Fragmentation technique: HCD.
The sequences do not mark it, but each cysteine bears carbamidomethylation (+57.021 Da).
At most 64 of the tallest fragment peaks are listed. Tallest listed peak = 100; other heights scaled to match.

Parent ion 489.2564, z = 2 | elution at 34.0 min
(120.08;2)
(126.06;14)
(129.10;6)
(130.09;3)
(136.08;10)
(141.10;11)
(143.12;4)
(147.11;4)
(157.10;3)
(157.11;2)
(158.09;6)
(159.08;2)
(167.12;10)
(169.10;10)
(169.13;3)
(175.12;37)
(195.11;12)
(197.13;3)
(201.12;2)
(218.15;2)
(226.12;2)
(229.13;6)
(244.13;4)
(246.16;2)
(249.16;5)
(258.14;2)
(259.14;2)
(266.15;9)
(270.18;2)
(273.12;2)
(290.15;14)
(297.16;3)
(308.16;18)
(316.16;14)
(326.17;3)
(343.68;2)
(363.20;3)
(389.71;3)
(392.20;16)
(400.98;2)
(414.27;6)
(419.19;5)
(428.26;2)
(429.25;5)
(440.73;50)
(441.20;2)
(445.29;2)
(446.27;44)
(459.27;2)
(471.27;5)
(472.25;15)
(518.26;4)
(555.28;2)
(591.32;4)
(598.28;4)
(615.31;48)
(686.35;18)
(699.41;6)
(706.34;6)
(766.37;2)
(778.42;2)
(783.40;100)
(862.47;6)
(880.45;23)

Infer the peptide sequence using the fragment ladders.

The neutral mass calculated from the precursor m/z 489.2564 and charge 2+ is 976.498 Da.

y series (read from the C-terminus; start 19.018, water plus a proton):
y1 175.12: +156.10 = R
y2 290.15: +115.03 = D
y3 419.19: +129.04 = maybe E
y4 518.26: +99.07 = V
y5 615.31: +97.05 = P
y6 686.35: +71.04 = A
y7 783.40: +97.05 = P
y8 880.45: +97.05 = P
Intact peptide (MH+) less the final y ion: 97.06 = P

In the b series, reading runs from the N-terminus and begins at a proton (1.007):
b2 195.11: +194.10 = maybe P + P
b4 363.20: +168.09 = a gap that could be A + P

The steps fix PPPAPV(129.04 Da)DR, where a mass stands for residues that they leave open.

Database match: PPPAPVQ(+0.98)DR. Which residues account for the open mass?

Q(+0.98) accounts for the 129.04 gap (calc. 129.043).
Its calculated mass is 976.498 Da, and the precursor gives 976.498.

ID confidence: 0.99
Fragment annotation:
m/z 175.12: y1
m/z 290.15: y2
m/z 419.19: y3
m/z 518.26: y4
m/z 615.31: y5
m/z 308.16: y5^2
m/z 686.35: y6
m/z 343.68: y6^2
m/z 783.40: y7
m/z 392.20: y7^2
m/z 880.45: y8
m/z 440.73: y8^2
m/z 195.11: b2
m/z 363.20: b4
m/z 157.11: y1-18
m/z 158.09: y1-17
m/z 273.12: y2-17
m/z 598.28: y5-17
m/z 766.37: y7-17
m/z 167.12: a2
m/z 141.10: int PA-28
m/z 169.10: int PA
m/z 169.13: int PV-28
m/z 197.13: int PV
m/z 266.15: int PPA
m/z 326.17: int PVQ(+0.98)
m/z 441.20: int PVQ(+0.98)D
m/z 591.32: int PPAPVQ(+0.98)